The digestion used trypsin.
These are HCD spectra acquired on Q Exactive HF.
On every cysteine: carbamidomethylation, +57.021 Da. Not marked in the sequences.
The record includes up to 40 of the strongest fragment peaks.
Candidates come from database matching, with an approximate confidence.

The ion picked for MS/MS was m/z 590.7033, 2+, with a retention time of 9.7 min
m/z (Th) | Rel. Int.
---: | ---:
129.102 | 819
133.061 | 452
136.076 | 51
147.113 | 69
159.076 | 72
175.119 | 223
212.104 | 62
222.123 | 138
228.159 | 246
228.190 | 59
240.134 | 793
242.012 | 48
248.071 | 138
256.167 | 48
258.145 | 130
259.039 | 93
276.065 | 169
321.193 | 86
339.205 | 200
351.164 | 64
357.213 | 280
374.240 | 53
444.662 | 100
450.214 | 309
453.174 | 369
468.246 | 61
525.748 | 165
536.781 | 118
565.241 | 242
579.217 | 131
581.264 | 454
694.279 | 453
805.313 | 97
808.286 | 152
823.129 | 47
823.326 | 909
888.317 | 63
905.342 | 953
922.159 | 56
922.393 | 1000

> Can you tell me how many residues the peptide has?
The peptide has 9 residues.

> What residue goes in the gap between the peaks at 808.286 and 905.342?
The gap is 97.056, which matches proline (P), residue mass 97.053.

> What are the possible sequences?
{"DCPNDCEDR": 0.98}

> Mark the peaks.
905.342 -> y7, 453.174 -> y7^2, 175.119 -> y1, 276.065 -> b2, 808.286 -> y6, 248.071 -> a2, 579.217 -> y4, 444.662 -> y7-NH3^2, 888.317 -> y7-NH3
Probably mixed in: EKVEEDGSMR/2 at m/z 590.27, with 258.145 -> b2, 357.213 -> b3, 450.214 -> y4, 565.241 -> y5, 694.279 -> y6, 823.326 -> y7, 922.393 -> y8